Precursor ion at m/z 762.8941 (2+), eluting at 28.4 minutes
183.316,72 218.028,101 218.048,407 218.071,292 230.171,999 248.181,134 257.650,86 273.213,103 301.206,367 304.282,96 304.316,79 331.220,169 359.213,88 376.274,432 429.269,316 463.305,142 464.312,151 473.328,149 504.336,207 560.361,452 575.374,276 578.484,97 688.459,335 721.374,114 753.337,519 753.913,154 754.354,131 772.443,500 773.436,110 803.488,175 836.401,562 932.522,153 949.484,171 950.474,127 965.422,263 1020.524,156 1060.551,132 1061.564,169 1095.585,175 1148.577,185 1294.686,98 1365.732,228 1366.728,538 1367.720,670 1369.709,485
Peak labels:
- y1 +K(+229.16), 376.274
- y2 +P, 473.328
- y3 +S, 560.361
- y5 +PD, 772.443
- b1 +(+229.16)-T, 331.220
- b4 +C(+57.02)FD, 753.337
- b6 +PD, 965.422
- tag ion, 230.171
Sequence: (+229.16)-TC(+57.02)FDPDSPK(+229.16) (secure, 99%)
Modified residues: a TMT 6/10/11-plex tag on the N-terminus, carbamidomethylation on C2 and a TMT 6/10/11-plex tag on K9; Formula: C61[13C]8H107N13[15N]2O21S; Precursor mass error: +2.7 ppm; Bonds covered: 5 of 8; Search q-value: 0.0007; Species: Rattus norvegicus; Stretches of unproven order: C2-D4, P5-D6

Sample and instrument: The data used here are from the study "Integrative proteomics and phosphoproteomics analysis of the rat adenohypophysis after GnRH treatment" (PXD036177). The material is from Rattus norvegicus. Sample conditions: material: adenohypophysis; multiplexed conditions: negative control and GnRH (gonadorelin) treated. Digestion of the proteins employed trypsin. Measured on Q Exactive HF (HCD).